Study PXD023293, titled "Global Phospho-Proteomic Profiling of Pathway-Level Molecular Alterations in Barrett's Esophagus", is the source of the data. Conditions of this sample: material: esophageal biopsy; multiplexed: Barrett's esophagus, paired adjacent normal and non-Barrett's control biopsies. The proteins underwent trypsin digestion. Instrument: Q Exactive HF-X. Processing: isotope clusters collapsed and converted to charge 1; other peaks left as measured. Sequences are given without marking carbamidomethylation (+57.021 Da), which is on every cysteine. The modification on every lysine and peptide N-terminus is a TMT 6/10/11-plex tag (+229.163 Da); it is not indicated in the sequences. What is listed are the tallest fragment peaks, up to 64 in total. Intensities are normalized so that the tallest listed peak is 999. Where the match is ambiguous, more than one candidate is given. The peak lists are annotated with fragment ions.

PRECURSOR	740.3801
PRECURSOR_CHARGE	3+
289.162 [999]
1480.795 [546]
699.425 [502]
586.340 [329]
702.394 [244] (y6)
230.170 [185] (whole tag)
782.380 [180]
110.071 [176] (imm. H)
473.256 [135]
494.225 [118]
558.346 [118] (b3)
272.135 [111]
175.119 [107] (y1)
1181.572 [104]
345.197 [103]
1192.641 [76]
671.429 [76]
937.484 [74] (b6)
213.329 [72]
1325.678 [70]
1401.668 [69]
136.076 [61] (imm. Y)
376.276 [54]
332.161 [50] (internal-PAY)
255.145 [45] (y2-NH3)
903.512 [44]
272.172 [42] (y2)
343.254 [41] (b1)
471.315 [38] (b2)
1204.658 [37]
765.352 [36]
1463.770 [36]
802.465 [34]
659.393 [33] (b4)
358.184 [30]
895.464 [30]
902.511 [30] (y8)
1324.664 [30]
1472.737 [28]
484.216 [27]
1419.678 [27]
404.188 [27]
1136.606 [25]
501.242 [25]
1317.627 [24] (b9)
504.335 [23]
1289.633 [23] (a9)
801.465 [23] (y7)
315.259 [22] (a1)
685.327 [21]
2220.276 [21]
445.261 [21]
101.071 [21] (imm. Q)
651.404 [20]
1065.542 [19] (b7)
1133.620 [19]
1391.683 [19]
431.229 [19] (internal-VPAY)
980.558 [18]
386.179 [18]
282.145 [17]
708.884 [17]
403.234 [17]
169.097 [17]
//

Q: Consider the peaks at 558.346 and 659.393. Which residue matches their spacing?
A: The spacing comes out at 101.047. That corresponds to threonine (T), residue mass 101.048.

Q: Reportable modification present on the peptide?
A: None to report.

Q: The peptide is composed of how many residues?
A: The peptide has 17 residues.

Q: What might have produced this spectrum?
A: {"IQSTYDQDHTVPAYVPR": "99%"}

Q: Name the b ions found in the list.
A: b1, b2, b3, b4, b6, b7 and b9.

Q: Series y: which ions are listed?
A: y1, y2, y6, y7 and y8.

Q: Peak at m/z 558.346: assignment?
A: m/z 558.346: b3, the first 3 residues (IQS), charge 1+.

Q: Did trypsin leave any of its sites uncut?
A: No missed cleavages.